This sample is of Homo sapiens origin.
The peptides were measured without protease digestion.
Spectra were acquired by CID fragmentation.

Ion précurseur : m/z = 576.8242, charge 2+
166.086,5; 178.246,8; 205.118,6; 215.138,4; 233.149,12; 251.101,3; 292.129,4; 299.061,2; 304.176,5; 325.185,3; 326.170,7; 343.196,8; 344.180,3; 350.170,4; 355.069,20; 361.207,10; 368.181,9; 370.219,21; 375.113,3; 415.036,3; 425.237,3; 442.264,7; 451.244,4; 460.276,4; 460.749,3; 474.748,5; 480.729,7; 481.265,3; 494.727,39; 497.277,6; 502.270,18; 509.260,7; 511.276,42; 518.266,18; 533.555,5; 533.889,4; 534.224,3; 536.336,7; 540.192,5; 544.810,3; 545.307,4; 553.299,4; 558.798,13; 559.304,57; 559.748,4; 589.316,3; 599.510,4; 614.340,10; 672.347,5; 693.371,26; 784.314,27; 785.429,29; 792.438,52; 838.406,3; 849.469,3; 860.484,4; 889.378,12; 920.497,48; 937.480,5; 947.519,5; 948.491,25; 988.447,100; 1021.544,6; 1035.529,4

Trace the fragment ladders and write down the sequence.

The precursor ion at m/z 576.8242 carries charge 2+, so its neutral mass is 1151.634 Da.

y ladder, starting at 19.018 for water plus a proton, read from the C-terminus:
y2 233.149: +214.131 = perhaps L/I + T (order unknown)
y3 361.207: +128.058 = Q
y4 460.276: +99.069 = V
y5 589.316: +129.040 = E
y7 849.469: +260.153 = perhaps F + L/I (order unknown)
From the final y ion to the full peptide (MH+): 303.17 = perhaps F + R (order unknown)

b series from the N-terminal end, starting value H+ (1.007):
b2 304.176: +303.169 = perhaps F + R (order unknown)
b3 451.244: +147.068 = F
b5 693.371: +242.127 = perhaps E + L/I, or K + N (order unknown)
b6 792.438: +99.067 = V
b7 920.497: +128.059 = Q
b8 1021.544: +101.047 = T
MH+ minus water minus the last b ion: 113.09 = L/I

Given the precursor mass, the b ion at 451.244 and the y ion at 589.316 break bonds that are 113.09 apart: L/I

From these steps alone: <303.169>FLEVQTL. Any L could be I.

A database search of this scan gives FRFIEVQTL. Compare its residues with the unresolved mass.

Gap 303.169 -> FR (303.170)
Peptide mass: 1151.634 Da (calculated).

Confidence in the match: 99%
Fragment assignments: y2-H2O+ 215.138, y2+ 233.149, b2+ 304.176, y3-H2O+ 343.196, y3-NH3+ 344.180, y3+ 361.207, y4-H2O+ 442.264, b3+ 451.244, y4+ 460.276, b7++ 460.749, b8-H2O++ 502.270, b8++ 511.276, y5+ 589.316, b5+ 693.371, b6+ 792.438, y7+ 849.469, b7+ 920.497, b8+ 1021.544